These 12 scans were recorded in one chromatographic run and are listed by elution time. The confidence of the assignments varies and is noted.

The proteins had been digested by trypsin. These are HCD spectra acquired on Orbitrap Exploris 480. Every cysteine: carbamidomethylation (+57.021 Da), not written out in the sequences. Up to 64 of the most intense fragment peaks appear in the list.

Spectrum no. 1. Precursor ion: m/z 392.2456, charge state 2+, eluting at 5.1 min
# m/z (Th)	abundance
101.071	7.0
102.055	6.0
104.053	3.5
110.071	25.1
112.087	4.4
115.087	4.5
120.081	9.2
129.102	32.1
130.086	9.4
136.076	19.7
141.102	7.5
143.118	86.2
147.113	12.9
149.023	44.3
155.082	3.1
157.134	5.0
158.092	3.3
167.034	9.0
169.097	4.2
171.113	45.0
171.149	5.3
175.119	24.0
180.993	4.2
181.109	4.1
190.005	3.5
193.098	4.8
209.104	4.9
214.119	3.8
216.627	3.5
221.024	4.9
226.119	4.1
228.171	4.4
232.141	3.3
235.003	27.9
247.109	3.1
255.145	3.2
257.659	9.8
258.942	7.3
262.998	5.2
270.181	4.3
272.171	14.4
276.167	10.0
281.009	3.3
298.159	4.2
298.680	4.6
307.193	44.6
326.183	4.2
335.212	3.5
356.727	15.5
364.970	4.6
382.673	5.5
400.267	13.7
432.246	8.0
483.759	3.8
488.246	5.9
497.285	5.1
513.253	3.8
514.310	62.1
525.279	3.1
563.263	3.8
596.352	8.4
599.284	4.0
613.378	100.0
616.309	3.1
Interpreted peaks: y1 +R (175.119); y2 +P (272.171); y3 +K (400.267); y4 +N (514.310); y4^2+ (257.659); y5 +V (613.378); y5^2+ (307.193); y6^2+ +V (356.727); b2 +AV (171.113); b3 +V (270.181); y1-NH3 (158.092); y2-NH3 (255.145); y4-NH3 (497.285); y5-NH3 (596.352); y5-NH3^2+ (298.680); a2 (143.118); VN internal (214.119); imm R-NH3 (112.087)
Candidate peptides:
- AVVNKPR, almost certain, 99%

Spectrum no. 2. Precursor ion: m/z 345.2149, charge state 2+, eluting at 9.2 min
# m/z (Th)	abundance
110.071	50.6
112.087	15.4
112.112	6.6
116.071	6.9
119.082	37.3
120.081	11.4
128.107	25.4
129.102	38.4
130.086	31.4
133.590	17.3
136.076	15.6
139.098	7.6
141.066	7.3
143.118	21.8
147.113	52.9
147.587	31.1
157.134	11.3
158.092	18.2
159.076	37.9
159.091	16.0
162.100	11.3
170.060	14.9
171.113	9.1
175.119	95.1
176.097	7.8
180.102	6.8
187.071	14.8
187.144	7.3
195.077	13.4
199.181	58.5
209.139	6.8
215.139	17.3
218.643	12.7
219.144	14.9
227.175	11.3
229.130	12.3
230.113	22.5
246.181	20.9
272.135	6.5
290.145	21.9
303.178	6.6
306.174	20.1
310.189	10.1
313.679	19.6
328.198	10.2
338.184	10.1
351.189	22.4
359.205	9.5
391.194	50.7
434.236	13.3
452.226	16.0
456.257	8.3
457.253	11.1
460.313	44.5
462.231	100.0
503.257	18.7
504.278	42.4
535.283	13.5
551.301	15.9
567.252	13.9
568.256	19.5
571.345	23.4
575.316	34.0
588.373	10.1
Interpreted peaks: y1 +K (147.113); y2 +V (246.181); y4 +TI (460.313); y6 +AG (588.373); b3 +TAG (230.113); y1-H2O (129.102); y1-NH3 (130.086); y6-NH3 (571.345)
Candidate peptides:
- TAGTIVK, more likely than not, 80%
- TGATIVK, less likely, 5%

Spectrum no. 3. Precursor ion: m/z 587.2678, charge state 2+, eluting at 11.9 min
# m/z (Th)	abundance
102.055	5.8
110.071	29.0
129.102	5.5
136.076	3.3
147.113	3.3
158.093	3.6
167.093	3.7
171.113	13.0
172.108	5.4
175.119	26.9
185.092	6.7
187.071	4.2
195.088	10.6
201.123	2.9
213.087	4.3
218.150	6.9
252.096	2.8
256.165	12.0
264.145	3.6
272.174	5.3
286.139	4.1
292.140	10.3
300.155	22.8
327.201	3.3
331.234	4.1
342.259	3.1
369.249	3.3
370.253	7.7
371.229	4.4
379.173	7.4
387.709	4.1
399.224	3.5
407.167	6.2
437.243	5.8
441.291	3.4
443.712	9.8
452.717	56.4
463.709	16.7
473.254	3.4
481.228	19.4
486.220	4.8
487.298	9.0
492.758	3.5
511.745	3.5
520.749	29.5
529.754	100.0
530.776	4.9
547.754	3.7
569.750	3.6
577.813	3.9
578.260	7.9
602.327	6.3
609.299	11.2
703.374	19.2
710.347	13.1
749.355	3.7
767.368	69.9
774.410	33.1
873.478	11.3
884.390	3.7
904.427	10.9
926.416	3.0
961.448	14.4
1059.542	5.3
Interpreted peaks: y1 +R (175.119); y5 (609.299); y6 +T (710.347); y7 +G (767.368); y8 +H (904.427); y8^2+ (452.717); y9 +G (961.448); y9^2+ (481.228); y10^2+ +P (529.754); b2 +DP (213.087); b4 +GH (407.167); b9 (884.390); y1-NH3 (158.093); y7-H2O (749.355); y8-H2O^2+ (443.712); y10-H2O^2+ (520.749); b3-H2O (252.096); a2 (185.092); a4 (379.173); precursor-H2O^2+ (578.260); GH-CO internal (167.093); GH internal (195.088); PGH internal (292.140); imm H (110.071); imm Y (136.076)
Candidate peptides:
- DPGHGTGVYDR, almost certain, 99%

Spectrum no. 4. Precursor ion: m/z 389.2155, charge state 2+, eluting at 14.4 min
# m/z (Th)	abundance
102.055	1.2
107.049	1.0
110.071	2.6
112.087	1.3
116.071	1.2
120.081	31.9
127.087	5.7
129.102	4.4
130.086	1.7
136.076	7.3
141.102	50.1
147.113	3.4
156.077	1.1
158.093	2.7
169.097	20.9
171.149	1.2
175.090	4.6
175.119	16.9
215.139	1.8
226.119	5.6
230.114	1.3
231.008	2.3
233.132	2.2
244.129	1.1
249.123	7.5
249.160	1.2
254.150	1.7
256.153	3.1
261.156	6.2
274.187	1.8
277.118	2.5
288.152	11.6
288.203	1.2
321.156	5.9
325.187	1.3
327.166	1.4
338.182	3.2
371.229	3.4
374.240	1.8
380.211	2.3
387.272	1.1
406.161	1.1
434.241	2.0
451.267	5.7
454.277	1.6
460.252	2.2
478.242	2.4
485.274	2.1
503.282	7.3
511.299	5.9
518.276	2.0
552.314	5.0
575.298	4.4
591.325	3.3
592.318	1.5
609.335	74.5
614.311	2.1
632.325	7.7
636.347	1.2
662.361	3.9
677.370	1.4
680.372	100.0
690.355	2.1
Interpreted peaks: y1 +R (175.119); y2 +Y (338.182); y3 +L (451.267); y4 +T (552.314); y5 +G (609.335); y6 +A (680.372); b2 +PA (169.097); b3 +G (226.119); b4 +T (327.166); y1-NH3 (158.093); y2-NH3 (321.156); y3-NH3 (434.241); y5-H2O (591.325); y6-H2O (662.361); a2 (141.102); precursor-H2O^2+ (380.211); TL internal (215.139); AGT internal (230.114); imm R-NH3 (112.087); imm Y (136.076)
Candidate peptides:
- PAGTLYR, almost certain, 99%

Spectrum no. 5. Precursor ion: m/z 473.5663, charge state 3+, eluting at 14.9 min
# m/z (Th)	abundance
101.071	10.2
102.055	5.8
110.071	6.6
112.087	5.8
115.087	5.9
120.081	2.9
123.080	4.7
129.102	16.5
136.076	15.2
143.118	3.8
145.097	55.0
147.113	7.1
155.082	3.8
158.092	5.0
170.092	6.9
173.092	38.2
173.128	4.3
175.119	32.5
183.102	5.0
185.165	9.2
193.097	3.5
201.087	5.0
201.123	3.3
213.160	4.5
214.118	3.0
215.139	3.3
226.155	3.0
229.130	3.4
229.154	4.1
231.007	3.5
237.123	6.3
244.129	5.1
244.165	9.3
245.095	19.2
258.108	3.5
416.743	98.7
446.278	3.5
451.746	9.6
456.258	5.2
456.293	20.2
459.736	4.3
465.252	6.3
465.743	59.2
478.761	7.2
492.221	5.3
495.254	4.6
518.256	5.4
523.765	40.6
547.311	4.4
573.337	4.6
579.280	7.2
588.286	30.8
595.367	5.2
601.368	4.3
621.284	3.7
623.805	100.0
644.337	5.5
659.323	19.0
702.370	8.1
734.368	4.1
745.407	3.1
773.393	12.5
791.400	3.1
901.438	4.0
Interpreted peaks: y1 +R (175.119); y7^2+ (459.736); y8^2+ +A (495.254); y9^2+ +G (523.765); y10^2+ +E (588.286); y11^2+ +A (623.805); y12^2+ +A (659.323); b2 +TA (173.092); b3 +A (244.129); y1-NH3 (158.092); y7-NH3 (901.438); y10-H2O^2+ (579.280); b2-H2O (155.082); a2 (145.097); AE internal (201.087); AEG internal (258.108); imm E (102.055); imm R-NH3 (112.087)
Candidate peptides:
- TAAEGASEEELRR, almost certain, 99%

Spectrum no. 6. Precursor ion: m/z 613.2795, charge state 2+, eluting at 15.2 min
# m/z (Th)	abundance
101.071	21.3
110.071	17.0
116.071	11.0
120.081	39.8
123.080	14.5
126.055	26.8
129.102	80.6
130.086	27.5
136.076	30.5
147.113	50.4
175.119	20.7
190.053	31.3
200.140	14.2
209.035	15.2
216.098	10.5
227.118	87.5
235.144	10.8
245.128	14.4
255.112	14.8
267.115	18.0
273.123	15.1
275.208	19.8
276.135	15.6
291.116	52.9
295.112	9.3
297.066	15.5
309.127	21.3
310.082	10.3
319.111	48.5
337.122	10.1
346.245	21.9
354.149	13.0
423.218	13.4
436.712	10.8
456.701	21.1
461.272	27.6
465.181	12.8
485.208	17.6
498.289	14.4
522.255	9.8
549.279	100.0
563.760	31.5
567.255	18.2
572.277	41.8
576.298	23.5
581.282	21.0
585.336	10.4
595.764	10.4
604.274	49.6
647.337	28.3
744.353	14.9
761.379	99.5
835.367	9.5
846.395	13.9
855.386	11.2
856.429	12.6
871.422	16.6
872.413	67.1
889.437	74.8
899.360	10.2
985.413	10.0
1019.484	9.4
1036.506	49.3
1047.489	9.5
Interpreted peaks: y1 +K (147.113); y2 +K (275.208); y3 +A (346.245); y4 +D (461.272); y5 +D (576.298); y6 +A (647.337); y7 +N (761.379); y8 +Q (889.437); y9 +F (1036.506); b1 +[Acetyl]-M[Oxidation] (190.053); b2 +F (337.122); b3 +Q (465.181); y1-H2O (129.102); y1-NH3 (130.086); y7-NH3 (744.353); y8-H2O (871.422); y8-NH3 (872.413); y8-NH3^2+ (436.712); y9-NH3 (1019.484); b2-CH4SO (273.123); b2-H2O (319.111); a2 (309.127); precursor-CH4SO^2+ (581.282); precursor-H2O^2+ (604.274); AK internal (200.140); FQ internal (276.135); imm Q (101.071); imm F (120.081)
Candidate peptides:
- [Acetyl]-M[Oxidation]FQNADDAKK, almost certain, 99%

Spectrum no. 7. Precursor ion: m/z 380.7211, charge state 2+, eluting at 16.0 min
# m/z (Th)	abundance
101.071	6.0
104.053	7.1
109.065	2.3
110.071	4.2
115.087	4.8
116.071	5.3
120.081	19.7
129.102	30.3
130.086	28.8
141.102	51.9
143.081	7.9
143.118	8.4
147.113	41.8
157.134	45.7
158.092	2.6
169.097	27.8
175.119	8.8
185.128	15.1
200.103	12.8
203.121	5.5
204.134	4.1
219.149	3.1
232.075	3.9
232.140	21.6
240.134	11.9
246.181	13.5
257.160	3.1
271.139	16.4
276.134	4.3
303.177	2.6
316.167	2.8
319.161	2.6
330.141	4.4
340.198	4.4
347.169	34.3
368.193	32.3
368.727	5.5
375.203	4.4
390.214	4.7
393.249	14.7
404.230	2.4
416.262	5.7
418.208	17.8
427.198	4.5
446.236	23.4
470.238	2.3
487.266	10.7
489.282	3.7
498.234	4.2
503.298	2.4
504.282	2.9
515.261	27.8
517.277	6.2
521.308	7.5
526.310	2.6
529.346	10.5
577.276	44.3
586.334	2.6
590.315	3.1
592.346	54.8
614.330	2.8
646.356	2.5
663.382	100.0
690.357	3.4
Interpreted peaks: y1 +K (147.113); y2 +V (246.181); y3 +F (393.249); y4 +Q (521.308); y5 +A (592.346); y6 +A (663.382); b2 +PA (169.097); b3 +A (240.134); b4 +Q (368.193); b5 +F (515.261); b6 +V (614.330); y1-H2O (129.102); y1-NH3 (130.086); y4-H2O (503.298); y4-NH3 (504.282); y6-NH3 (646.356); b5-NH3 (498.234); a2 (141.102); a4 (340.198); a5 (487.266); a6 (586.334); AA-CO internal (115.087); AA internal (143.081); AQ internal (200.103); AAQ internal (271.139); QF internal (276.134); AQF internal (347.169); QFV internal (375.203); AAQF internal (418.208); AQFV internal (446.236); imm Q (101.071); imm F (120.081)
Candidate peptides:
- PAAQFVK, highly likely, 90%

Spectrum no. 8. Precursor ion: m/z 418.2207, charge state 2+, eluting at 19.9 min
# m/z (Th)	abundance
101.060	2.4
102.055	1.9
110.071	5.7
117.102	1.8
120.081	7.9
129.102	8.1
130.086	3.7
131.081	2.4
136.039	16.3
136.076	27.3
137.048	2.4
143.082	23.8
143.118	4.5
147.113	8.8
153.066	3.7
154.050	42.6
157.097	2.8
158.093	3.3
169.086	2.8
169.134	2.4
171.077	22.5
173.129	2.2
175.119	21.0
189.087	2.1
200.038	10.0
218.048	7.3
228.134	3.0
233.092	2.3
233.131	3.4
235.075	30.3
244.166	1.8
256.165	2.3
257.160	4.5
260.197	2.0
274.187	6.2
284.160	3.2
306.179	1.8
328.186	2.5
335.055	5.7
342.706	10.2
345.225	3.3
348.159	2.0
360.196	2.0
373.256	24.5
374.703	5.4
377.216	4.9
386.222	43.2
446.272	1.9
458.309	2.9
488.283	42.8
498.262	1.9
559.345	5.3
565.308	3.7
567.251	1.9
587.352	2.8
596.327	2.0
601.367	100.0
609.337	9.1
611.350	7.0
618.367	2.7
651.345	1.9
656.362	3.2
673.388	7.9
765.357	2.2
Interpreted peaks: y1 +R (175.119); y2 +V (274.187); y3 +V (373.256); y4 +D (488.283); y5 +L (601.367); y6^2+ +M[Oxidation] (374.703); b2 +SM[Oxidation] (235.075); b3 +L (348.159); y1-NH3 (158.093); y2-NH3 (257.160); y6-CH4SO^2+ (342.706); b2-CH4SO (171.077); b3-CH4SO (284.160); precursor-CH4SO^2+ (386.222); LDV internal (328.186)
Candidate peptides:
- SM[Oxidation]LDVVR, almost certain, 99%

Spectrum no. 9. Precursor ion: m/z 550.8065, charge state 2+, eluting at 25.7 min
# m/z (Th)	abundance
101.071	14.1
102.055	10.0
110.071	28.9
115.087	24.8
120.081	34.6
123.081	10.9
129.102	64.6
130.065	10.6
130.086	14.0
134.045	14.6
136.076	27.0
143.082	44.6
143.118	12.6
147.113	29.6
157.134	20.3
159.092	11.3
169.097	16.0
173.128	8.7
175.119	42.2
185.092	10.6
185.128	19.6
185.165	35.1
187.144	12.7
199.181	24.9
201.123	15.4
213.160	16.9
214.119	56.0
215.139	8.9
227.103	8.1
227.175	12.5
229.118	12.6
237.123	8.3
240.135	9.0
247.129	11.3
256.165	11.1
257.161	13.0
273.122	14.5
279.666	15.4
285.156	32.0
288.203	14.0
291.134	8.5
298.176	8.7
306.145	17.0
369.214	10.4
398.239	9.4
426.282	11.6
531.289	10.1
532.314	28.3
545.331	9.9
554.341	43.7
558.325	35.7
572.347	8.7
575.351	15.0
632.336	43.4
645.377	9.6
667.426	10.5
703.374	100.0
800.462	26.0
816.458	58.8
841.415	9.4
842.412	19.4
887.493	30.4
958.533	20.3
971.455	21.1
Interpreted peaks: y1 +R (175.119); y2 +L (288.203); y4 +NE (531.289); y5 +T (632.336); y6 +A (703.374); y7 +L (816.458); y8 +A (887.493); y9 +A (958.533); b2 +AA (143.082); b3 +A (214.119); b4 +A (285.156); b5 +L (398.239); a2 (115.087); a4 (257.161); AAL internal (256.165); imm E (102.055)
Candidate peptides:
- AAAALATNELR, almost certain, 99%

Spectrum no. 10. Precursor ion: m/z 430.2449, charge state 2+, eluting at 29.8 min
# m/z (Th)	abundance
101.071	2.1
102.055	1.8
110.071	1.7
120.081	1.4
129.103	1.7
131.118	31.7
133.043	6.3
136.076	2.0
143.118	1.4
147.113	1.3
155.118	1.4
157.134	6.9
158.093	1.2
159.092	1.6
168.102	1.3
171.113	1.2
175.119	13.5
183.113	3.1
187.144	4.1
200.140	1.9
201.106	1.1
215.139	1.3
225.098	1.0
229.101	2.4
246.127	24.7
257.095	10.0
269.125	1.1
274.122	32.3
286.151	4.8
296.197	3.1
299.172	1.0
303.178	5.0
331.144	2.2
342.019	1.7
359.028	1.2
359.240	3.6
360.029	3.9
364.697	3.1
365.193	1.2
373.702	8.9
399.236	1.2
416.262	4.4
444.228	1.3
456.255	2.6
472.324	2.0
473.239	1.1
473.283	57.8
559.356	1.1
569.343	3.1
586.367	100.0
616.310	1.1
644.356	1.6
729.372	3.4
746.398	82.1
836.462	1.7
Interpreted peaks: y1 +R (175.119); y2 +Q (303.178); y3 +L (416.262); y4 +G (473.283); y5 +L (586.367); y6 +C (746.398); y6^2+ (373.702); b2 +IC (274.122); b4 +LG (444.228); y1-NH3 (158.093); y2-NH3 (286.151); y3-NH3 (399.236); y4-NH3 (456.255); y5-NH3 (569.343); y6-NH3 (729.372); y6-NH3^2+ (365.193); a2 (246.127); LG-CO internal (143.118); LG internal (171.113); GLQ internal (299.172); CLG internal (331.144); imm Q (101.071); imm C(cam) (133.043)
Candidate peptides:
- ICLGLQR, almost certain, 99%

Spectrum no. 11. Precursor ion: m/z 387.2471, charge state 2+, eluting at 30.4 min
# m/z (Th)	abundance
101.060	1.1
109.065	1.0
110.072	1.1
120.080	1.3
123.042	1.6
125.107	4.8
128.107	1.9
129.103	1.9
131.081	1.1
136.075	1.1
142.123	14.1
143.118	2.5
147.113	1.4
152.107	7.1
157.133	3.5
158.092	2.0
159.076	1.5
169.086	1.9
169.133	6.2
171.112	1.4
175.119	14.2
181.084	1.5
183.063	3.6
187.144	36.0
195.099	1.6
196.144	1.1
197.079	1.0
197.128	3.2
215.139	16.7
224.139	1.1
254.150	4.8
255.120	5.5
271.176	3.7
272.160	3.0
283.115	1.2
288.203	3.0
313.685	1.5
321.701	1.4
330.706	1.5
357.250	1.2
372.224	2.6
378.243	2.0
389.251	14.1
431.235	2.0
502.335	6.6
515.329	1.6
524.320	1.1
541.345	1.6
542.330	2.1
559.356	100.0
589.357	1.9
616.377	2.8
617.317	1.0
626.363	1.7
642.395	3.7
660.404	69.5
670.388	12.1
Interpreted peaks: y1 +R (175.119); y2 +L (288.203); y3 +T (389.251); y4 +L (502.335); y5 +G (559.356); y6 +T (660.404); y6^2+ (330.706); b2 +LT (215.139); b3 +G (272.160); y1-NH3 (158.092); y2-NH3 (271.176); y3-NH3 (372.224); y5-H2O (541.345); y5-NH3 (542.330); y6-H2O (642.395); y6-H2O^2+ (321.701); b2-H2O (197.128); b3-H2O (254.150); a2 (187.144); precursor-H2O^2+ (378.243); TG-CO internal (131.081); GL-CO internal (143.118); TG internal (159.076); GL internal (171.112)
Candidate peptides:
- LTGLTLR, almost certain, 99%

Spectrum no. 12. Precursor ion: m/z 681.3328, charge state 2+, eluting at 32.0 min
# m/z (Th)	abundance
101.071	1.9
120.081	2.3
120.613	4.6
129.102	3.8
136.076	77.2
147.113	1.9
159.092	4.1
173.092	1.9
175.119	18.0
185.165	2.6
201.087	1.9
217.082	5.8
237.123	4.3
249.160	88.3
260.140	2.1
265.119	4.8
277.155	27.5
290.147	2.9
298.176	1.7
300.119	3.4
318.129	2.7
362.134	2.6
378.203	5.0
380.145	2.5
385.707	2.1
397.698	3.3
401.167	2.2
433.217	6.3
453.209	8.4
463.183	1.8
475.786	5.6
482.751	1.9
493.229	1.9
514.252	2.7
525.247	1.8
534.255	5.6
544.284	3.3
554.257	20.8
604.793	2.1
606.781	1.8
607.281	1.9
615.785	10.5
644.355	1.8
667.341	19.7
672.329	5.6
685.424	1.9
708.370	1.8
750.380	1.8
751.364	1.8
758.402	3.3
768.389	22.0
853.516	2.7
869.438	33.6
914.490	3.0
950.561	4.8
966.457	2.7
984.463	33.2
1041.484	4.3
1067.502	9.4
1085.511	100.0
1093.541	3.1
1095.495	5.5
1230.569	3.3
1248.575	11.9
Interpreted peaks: y1 +R (175.119); y2 +D (290.147); y3 +Y (453.209); y4 +T (554.257); y5 +L (667.341); y6 +T (768.389); y7 +T (869.438); y8 +D (984.463); y9 +T (1085.511); y10 +Y (1248.575); b2 +LY (277.155); b3 +T (378.203); b4 +D (493.229); y6-H2O (750.380); y6-NH3 (751.364); y8-H2O (966.457); y9-H2O (1067.502); y9-H2O^2+ (534.255); y10-H2O (1230.569); y10-H2O^2+ (615.785); a2 (249.160); precursor-H2O^2+ (672.329); TD internal (217.082); YT-CO internal (237.123); YT internal (265.119); TDT-H2O internal (300.119); TDT internal (318.129); YTD-H2O internal (362.134); YTD internal (380.145); imm Y (136.076)
Candidate peptides:
- LYTDTTLTYDR, almost certain, 99%
Further peaks fit a co-eluting peptide: TGNRHDLAVEPPAPTVLQK (3+), giving y1 (147.113); y6 (685.424); y8 (853.516); y9 (950.561); b10 (1093.541)